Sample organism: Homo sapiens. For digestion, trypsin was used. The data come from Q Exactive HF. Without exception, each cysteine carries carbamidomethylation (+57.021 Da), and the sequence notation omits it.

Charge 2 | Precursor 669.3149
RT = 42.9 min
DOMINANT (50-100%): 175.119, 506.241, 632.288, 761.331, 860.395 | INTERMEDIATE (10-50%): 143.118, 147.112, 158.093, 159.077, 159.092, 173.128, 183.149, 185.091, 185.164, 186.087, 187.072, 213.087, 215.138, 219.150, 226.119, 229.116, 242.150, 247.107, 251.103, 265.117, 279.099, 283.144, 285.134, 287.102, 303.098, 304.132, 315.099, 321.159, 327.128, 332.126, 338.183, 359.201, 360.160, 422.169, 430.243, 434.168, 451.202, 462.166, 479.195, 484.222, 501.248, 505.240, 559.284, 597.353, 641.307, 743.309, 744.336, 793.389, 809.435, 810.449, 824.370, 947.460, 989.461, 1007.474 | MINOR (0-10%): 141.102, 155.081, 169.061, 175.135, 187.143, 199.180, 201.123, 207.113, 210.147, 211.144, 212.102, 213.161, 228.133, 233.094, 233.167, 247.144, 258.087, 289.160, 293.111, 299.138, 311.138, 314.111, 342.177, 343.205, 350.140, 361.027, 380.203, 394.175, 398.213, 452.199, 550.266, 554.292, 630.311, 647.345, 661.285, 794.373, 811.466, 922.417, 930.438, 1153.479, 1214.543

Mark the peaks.
175.119 y1 | 359.201 y3 | 430.243 y4 | 559.284 y5 | 630.311 y6 | 793.389 y7 | 922.417 y8 | 155.081 b2 | 158.093 y1-NH3 | 342.177 y3-NH3 | 632.288 y11-NH3^2 | 761.331 b7-H2O

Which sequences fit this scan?
GPNFEYAEAPSR - secure

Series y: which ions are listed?
y1, y3, y4, y5, y6, y7 and y8.

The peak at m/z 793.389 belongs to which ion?
m/z 793.389 is assigned as y7, that is, the last 7 residues (YAEAPSR), charge 1+.